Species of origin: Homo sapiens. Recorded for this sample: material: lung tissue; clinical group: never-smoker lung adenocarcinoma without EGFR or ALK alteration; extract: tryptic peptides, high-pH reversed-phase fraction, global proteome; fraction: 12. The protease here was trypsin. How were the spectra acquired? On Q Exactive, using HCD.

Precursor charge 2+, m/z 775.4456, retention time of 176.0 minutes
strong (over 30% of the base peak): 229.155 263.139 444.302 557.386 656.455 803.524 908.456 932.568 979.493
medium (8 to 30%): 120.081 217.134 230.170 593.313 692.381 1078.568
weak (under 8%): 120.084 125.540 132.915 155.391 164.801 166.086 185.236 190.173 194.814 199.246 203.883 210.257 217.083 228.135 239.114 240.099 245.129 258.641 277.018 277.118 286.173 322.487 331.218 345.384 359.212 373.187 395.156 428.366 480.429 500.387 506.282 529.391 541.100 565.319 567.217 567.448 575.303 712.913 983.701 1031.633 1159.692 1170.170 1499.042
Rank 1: (+229.16)-TLLVFEVQQPF
Confidence: very high, 99%
Mods: a TMT 6/10/11-plex tag on the N-terminus
Share of listed intensity explained: 50%
Backbone bonds with an ion: 10 of 10
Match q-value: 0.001
Taxon: Homo sapiens
Observed mass: 1548.877 Da
Residues whose order the peaks leave open: none
Fragment matches: b4 (656.455) | y2 (263.139) | b6 (932.568) | b3 (557.386) | b2 (444.302) | b5 (803.524) | imm. F (120.081) | whole tag (230.170) | b7 (1031.633) | b8 (1159.692) | y1 (166.086) | internal-FE (277.118) | a3 (529.391) | y3-H2O (373.187) | y2-H2O (245.129) | b1 (331.218) | internal-VQ (228.135)